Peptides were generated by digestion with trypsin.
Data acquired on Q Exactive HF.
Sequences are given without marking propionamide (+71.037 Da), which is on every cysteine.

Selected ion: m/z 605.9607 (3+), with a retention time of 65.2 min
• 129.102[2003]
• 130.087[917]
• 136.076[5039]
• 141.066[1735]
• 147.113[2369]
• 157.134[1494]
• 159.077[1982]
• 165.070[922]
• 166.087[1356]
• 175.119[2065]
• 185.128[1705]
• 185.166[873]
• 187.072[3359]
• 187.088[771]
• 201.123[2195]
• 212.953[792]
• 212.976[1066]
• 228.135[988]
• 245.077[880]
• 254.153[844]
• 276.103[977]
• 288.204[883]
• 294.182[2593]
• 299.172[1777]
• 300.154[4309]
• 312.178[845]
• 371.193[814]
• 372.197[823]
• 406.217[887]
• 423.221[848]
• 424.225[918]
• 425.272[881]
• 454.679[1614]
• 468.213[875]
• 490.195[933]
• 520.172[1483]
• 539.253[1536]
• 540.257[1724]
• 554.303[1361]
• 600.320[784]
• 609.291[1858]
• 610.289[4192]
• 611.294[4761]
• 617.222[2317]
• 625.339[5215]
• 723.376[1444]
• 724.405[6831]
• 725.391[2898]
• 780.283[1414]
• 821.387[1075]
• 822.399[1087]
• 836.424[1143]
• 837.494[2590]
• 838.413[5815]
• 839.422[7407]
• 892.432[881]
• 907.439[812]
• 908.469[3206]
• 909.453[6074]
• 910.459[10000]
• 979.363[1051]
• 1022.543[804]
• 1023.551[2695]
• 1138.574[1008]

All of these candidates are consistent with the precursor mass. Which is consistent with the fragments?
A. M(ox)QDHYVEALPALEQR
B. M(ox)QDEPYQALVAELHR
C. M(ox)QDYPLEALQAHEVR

Select B (M(ox)QDEPYQALVAELHR). For the b and y ions, the match counts are 3 for A, 13 for B and 3 for C.

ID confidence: almost certain, 99%
Fragment ions: 175.119 (y_1); 312.178 (y_2); 554.303 (y_4); 625.339 (y_5); 724.405 (y_6); 837.494 (y_7); 600.320 (y_10^2+); 276.103 (b_2); 520.172 (b_4); 617.222 (b_5); 780.283 (b_6); 979.363 (b_8); 821.387 (b_14^2+); 300.154 (internal VAE); 136.076 (immonium Y)